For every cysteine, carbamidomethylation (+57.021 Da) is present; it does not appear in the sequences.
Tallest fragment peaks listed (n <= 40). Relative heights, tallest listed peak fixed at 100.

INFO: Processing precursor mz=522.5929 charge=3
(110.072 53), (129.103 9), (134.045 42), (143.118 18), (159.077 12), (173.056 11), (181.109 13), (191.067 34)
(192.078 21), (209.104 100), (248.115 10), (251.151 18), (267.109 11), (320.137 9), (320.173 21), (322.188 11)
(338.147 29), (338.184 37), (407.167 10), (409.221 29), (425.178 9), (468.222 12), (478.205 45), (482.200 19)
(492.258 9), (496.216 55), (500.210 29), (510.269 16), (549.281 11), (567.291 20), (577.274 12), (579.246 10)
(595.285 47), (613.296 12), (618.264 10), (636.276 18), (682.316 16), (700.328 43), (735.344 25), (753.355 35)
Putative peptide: AHESAVTGLSLHATGD (prob. 99%)
Formula: C65H104N20O25 | Theoretical neutral mass: 1564.7481 Da | Share of listed intensity explained: 86% | Bonds covered: 11 of 15 | Stretches of unproven order: A1-H2, T7-G8, H12-T14
Labelled peaks:
m/z 209.10: b2
m/z 496.22: b5
m/z 110.07: H immonium
m/z 595.29: b6
m/z 478.21: b5-H2O
m/z 700.33: y7
m/z 134.05: y1
m/z 338.18: int(SLH)
m/z 753.36: b8
m/z 191.07: y2
m/z 500.21: y5
m/z 409.22: int(SLHA)
m/z 338.15: b3
m/z 735.34: b8-H2O
m/z 320.17: int(SLH-H2O)
m/z 567.29: a6
m/z 482.20: y5-H2O
m/z 251.15: int(LH)
m/z 682.32: y7-H2O
m/z 181.11: a2
m/z 577.27: b6-H2O
m/z 159.08: int(SA)
m/z 613.30: y6
m/z 468.22: a5
m/z 173.06: y2-H2O
m/z 267.11: int(HE)
m/z 322.19: int(LHA)
m/z 407.17: b4-H2O
m/z 425.18: b4
m/z 320.14: b3-H2O

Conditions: Taxon: Homo sapiens. Tandem mass spectra were obtained by HCD.